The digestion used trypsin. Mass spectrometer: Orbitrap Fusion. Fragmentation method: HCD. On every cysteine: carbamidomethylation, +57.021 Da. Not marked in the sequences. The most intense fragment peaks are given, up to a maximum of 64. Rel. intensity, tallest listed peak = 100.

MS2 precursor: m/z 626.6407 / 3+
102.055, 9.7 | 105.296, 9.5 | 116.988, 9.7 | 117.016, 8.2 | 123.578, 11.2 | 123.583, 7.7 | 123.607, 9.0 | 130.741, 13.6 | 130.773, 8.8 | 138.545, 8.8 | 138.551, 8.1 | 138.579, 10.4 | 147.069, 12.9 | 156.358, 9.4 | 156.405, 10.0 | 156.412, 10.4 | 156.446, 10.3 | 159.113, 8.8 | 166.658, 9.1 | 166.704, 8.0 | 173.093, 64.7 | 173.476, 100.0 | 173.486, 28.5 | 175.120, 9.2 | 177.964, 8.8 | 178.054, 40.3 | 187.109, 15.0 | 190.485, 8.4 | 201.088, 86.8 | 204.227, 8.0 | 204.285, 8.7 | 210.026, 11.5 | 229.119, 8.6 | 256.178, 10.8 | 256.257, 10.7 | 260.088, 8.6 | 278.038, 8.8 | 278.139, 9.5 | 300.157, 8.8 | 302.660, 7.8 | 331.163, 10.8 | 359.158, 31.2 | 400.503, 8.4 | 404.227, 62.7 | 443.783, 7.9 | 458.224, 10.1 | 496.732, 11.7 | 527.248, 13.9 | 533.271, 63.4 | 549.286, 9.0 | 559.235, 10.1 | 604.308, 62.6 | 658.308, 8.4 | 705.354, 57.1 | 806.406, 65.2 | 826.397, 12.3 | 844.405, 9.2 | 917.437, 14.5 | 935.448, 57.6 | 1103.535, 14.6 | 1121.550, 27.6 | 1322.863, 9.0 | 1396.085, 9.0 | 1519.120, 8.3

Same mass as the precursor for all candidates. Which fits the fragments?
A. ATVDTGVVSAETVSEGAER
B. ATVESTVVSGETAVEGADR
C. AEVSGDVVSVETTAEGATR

Answer: C
How many b and y ions does each candidate match? 2 for A, 2 for B and 14 for C.

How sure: almost certain, 99%
Assignments:
* 102.055 = Imm-E
* 159.113 = internal VS-CO
* 173.093 = a2
* 175.120 = y1
* 187.109 = internal VS
* 201.088 = b2
* 229.119 = internal EV
* 260.088 = internal SGD
* 300.157 = b3
* 302.660 = y6++
* 359.158 = internal VSGD
* 404.227 = y4
* 533.271 = y5
* 559.235 = b6
* 604.308 = y6
* 658.308 = b7
* 705.354 = y7
* 806.406 = y8
* 826.397 = b9-H2O
* 844.405 = b9
* 917.437 = y9-H2O
* 935.448 = y9
* 1103.535 = y11-H2O
* 1121.550 = y11